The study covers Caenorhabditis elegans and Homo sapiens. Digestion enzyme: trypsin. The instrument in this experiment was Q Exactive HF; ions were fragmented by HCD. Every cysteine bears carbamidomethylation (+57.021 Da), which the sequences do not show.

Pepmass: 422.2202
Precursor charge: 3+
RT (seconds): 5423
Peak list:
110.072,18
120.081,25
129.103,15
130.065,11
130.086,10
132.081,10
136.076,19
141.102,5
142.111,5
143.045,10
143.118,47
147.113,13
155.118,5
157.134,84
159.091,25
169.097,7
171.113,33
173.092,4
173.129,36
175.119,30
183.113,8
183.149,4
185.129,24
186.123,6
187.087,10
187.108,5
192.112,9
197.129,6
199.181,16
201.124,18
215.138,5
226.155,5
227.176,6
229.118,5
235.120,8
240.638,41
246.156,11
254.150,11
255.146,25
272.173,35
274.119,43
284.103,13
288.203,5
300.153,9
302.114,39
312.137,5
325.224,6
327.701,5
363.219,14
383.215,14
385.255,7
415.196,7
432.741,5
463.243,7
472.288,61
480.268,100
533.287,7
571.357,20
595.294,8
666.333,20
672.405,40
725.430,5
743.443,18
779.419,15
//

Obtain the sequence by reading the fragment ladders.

The precursor at m/z 422.2202 with charge 3+ has a neutral mass of 1263.639 Da.

The y series is read from the C-terminus and starts from water plus a proton (19.018):
y1 175.119: +156.101 = R
y2 246.156: +71.037 = A
y3 383.215: +137.059 = H
y4 480.268: +97.053 = P
y5 595.294: +115.026 = D
y6 666.333: +71.039 = A
y7 779.419: +113.086 = L/I
Subtracting the last y ion from MH+: 485.23 = a gap that this step does not resolve

b ladder (N-terminus first), start = proton (1.007):
b2 185.129: +184.122 = tentatively A + L/I, order unknown
b3 300.153: +115.024 = D

Between the cleavages of b 300.153 and y 779.419, by the precursor mass: 186.08 = W

Combined: [gap 184.122]DWLADPHAR. These steps give only the mass of each gap. I and L are not distinguished.

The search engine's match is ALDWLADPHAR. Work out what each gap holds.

AL accounts for the 184.122 gap (calc. 184.121).
The whole peptide comes to 1263.636 Da, against 1263.639 measured.

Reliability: 0.99
Identified fragments: {"175.119": "y1", "246.156": "y2", "383.215": "y3", "192.112": "y3++", "480.268": "y4", "240.638": "y4++", "595.294": "y5", "666.333": "y6", "779.419": "y7", "185.129": "b2", "300.153": "b3", "463.243": "y4-NH3", "157.134": "a2", "415.196": "internal LDW", "110.072": "immonium H", "159.091": "immonium W"}